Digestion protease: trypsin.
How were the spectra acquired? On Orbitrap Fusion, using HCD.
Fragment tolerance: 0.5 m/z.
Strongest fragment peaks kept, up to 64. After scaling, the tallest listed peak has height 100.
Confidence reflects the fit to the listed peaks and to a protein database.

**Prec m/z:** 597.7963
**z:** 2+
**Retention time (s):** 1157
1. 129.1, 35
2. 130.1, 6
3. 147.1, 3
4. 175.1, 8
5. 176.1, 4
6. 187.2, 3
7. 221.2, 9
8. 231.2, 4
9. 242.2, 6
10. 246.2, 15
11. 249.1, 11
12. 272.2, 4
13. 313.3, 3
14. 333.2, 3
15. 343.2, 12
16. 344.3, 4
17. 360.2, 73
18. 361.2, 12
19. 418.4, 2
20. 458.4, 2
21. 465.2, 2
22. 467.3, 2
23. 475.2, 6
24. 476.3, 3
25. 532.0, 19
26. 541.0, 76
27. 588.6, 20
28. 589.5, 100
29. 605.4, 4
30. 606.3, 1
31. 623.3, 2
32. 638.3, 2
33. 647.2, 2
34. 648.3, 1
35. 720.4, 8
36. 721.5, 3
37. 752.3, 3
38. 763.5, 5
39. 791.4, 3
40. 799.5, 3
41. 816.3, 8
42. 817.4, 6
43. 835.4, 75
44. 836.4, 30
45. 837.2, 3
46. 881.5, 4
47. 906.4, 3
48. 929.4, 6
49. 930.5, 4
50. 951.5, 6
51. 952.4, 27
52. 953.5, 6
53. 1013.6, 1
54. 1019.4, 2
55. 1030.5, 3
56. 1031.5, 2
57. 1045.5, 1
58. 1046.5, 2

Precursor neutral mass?
It comes to 1193.578 Da, via (m/z − 1.00728) × 2.

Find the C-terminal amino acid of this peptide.
Residue: arginine (R).

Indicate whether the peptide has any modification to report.
No modification to report.

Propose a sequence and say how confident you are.
ETKTFGGGGGGAR (highly likely)

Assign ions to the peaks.
175.1 y1, 231.2 b2, 246.2 y2, 343.2 y4-NH3, 360.2 y4, 361.2 y4 isotope, 588.6 p-H2O(2+), 835.4 b9, 836.4 y10, 837.2 y10 isotope

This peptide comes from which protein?
Tudor domain-containing protein 3 (TDRD3, Q9H7E2), residues 146 to 158.